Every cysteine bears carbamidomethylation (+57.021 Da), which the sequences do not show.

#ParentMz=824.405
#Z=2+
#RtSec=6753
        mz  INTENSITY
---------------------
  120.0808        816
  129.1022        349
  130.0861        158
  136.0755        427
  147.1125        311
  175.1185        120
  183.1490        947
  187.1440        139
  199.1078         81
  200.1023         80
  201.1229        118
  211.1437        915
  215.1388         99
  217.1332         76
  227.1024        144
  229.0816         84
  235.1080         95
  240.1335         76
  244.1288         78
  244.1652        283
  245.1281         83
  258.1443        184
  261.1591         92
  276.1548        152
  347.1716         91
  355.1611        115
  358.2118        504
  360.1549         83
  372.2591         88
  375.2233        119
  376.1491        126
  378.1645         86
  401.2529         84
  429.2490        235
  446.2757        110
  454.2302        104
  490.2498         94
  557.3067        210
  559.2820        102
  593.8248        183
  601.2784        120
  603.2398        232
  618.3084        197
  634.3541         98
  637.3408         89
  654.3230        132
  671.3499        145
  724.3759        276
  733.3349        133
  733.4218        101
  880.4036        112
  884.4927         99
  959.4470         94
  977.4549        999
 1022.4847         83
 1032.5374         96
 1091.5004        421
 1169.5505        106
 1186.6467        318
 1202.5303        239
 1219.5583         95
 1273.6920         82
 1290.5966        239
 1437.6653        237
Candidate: PLFAQNPFDQDVEK - almost certain
Modified residues: none
Molecular formula: C75H110N18O24
Monoisotopic mass: 1646.7940 Da
Share of listed intensity explained: 69%
Bonds covered: 12 of 13
Source protein: Signal transducing adaptor molecule (SH3 domain and ITAM motif) 2 (STAM2, A0A671X2G9)
Position in protein: 2-15
Marked peaks:
ion	m/z
y(8)	977.45
a(2)	183.15
b(2)	211.14
imm(F)	120.08
b(3)	358.21
y(9)	1091.50
y(1)-H2O	129.10
y(1)	147.11
y(11)	1290.60
y(10)-NH3	1202.53
y(12)	1437.67
b(4)	429.25
int(PFDQD)	603.24
b(5)	557.31
y(5)	618.31
y(2)-H2O	258.14
y(1)-NH3	130.09
y(2)	276.15
b(6)	671.35
y(6)	733.33
b(6)-NH3	654.32
y(5)-NH3	601.28
y(3)	375.22
y(7)	880.40
y(10)	1219.56
y(4)	490.25
y(8)-H2O	959.45
int(LF)	261.16
int(FAQ)	347.17
a(4)	401.25
int(PFD)	360.15
int(PF)	245.13
int(AQ)	200.10
int(PF-CO)	217.13

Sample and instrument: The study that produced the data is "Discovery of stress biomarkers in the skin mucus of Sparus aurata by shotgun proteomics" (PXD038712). Sample from Sparus aurata. Recorded for this sample: material: skin mucus; treatment: hypoxia. Digested with trypsin. Mass spectrometer used: Q Exactive.